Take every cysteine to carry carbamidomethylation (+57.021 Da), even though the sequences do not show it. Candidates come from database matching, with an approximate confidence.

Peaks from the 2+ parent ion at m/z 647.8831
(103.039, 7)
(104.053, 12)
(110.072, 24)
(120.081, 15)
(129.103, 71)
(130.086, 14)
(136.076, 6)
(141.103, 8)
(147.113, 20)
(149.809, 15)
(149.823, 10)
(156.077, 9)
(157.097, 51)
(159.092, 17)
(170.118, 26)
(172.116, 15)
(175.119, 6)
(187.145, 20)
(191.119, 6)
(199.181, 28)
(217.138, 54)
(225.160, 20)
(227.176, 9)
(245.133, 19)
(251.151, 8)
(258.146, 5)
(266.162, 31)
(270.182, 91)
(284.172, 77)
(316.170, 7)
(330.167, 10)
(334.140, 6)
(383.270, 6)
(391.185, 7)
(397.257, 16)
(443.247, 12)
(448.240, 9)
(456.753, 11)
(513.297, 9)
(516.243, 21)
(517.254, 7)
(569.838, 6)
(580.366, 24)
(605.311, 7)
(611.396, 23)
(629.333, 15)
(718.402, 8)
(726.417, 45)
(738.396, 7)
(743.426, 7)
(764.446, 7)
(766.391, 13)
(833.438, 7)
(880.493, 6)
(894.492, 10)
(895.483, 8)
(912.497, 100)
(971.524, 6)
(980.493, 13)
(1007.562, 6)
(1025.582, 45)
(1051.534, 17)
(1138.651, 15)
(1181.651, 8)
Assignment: GVLLWDK[hydroxyisobutyryl]IHK (prob. 0.90)
Modifications: hydroxyisobutyrylation on K7; Chemical formula: C62H99N15O15; Error: +5.5 ppm; Explained intensity: 62%; Bond coverage: 8 of 9; Neutral mass: 1293.752 Da
Matched peaks:
(103.039, 7) <?>
(104.053, 12) <?>
(110.072, 24) <immonium H>
(120.081, 15) <?>
(129.103, 71) <a2>
(130.086, 14) <y1-NH3>
(136.076, 6) <?>
(141.103, 8) <?>
(147.113, 20) <y1>
(149.809, 15) <?>
(149.823, 10) <?>
(156.077, 9) <?>
(157.097, 51) <b2>
(159.092, 17) <immonium W>
(170.118, 26) <?>
(172.116, 15) <?>
(175.119, 6) <?>
(187.145, 20) <?>
(191.119, 6) <?>
(199.181, 28) <internal LL-CO>
(217.138, 54) <?>
(225.160, 20) <?>
(227.176, 9) <internal LL>
(245.133, 19) <?>
(251.151, 8) <internal IH>
(258.146, 5) <?>
(266.162, 31) <y2-H2O>
(270.182, 91) <b3>
(284.172, 77) <y2>
(316.170, 7) <?>
(330.167, 10) <internal DK[hydroxyisobutyryl]>
(334.140, 6) <?>
(383.270, 6) <b4>
(391.185, 7) <?>
(397.257, 16) <y3>
(443.247, 12) <?>
(448.240, 9) <y6-NH3++>
(456.753, 11) <y6++>
(513.297, 9) <y7++>
(516.243, 21) <?>
(517.254, 7) <?>
(569.838, 6) <y8++>
(580.366, 24) <?>
(605.311, 7) <?>
(611.396, 23) <y4>
(629.333, 15) <internal LWDK[hydroxyisobutyryl]>
(718.402, 8) <?>
(726.417, 45) <y5>
(738.396, 7) <?>
(743.426, 7) <?>
(764.446, 7) <?>
(766.391, 13) <?>
(833.438, 7) <?>
(880.493, 6) <b7-H2O>
(894.492, 10) <y6-H2O>
(895.483, 8) <?>
(912.497, 100) <y6>
(971.524, 6) <?>
(980.493, 13) <?>
(1007.562, 6) <y7-H2O>
(1025.582, 45) <y7>
(1051.534, 17) <?>
(1138.651, 15) <?>
(1181.651, 8) <?>

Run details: Source organism: Mus musculus. The digestion used trypsin. Fragmentation was carried out by HCD, with Q Exactive Plus as the instrument.